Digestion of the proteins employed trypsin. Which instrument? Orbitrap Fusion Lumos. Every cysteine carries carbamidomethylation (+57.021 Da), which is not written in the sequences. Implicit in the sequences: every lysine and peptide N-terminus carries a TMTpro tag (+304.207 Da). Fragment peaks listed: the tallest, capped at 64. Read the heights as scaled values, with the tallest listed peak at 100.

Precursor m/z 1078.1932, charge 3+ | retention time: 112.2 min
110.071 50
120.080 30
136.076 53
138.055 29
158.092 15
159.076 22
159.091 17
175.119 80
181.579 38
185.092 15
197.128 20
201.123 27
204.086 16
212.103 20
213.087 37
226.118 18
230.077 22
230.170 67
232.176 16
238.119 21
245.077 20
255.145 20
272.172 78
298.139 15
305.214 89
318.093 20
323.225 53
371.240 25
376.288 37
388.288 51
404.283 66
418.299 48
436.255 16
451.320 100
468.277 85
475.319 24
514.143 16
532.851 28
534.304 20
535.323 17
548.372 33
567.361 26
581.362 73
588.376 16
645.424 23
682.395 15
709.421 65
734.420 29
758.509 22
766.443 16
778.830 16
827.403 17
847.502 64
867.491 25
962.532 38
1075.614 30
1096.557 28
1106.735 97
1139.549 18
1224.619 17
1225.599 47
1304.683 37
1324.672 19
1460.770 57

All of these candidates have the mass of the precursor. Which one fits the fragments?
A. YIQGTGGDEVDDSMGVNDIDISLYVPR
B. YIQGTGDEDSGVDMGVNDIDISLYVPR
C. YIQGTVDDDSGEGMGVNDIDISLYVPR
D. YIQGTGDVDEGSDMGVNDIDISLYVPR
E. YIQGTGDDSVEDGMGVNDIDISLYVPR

Choice A (YIQGTGGDEVDDSMGVNDIDISLYVPR).

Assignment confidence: 99%
Ion assignments: 305.214 = whole tag | 468.277 = b1+ | 175.119 = y1+ | 272.172 = y2+ | 581.362 = b2+ | 709.421 = b3+ | 847.502 = y7+ | 1460.770 = y13+ | 136.076 = imm(Y) | 1225.599 = b9+ | 962.532 = y8+ | 1304.683 = y11+ | 1075.614 = y9+ | 734.420 = y6+ | 1096.557 = b8+ | 867.491 = b5+ | 371.240 = y3+ | 230.077 = int(GGD) | 534.304 = y4+ | 255.145 = y2-NH3+ | 318.093 = int(DDS) | 1324.672 = b10+ | 766.443 = b4+ | 158.092 = y1-NH3+